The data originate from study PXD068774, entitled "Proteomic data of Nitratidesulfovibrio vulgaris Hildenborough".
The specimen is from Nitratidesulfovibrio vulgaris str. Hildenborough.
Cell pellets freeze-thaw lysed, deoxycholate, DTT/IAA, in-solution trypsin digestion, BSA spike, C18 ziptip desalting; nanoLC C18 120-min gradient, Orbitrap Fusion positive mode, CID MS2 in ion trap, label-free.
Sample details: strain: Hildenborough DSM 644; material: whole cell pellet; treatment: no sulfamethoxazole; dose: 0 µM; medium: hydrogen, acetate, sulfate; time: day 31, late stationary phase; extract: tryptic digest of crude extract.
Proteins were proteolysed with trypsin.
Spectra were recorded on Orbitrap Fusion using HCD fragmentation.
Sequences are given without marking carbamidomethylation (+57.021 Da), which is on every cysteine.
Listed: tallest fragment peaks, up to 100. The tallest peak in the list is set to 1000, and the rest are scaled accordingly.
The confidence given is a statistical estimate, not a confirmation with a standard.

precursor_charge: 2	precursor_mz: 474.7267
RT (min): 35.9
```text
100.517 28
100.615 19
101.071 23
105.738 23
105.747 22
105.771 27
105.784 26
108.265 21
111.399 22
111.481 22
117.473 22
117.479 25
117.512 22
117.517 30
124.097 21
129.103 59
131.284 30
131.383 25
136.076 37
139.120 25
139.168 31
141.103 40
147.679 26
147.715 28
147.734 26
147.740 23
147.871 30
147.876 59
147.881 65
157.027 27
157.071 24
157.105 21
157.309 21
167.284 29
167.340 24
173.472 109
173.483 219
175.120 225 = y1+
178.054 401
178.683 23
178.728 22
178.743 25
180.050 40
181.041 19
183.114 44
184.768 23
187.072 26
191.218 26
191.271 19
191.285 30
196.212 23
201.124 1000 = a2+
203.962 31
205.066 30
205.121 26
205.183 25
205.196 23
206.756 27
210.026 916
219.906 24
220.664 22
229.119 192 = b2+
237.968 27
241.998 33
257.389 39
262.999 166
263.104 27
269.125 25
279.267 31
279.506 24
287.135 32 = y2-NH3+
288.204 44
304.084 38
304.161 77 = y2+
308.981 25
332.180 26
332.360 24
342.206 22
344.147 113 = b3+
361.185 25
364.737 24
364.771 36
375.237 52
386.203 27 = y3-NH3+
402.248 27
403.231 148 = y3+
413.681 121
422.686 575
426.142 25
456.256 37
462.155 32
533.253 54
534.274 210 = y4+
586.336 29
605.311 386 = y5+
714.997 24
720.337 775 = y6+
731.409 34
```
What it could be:
* DLDAMVER [almost certain, 99%]
PTMs: none
Error: +0.6 ppm
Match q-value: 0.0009
From protein: Sigma-54 dependent DNA-binding response regulator (DVU_3023, Q726T3)
Residues: 284-291
Protein's organism: Nitratidesulfovibrio vulgaris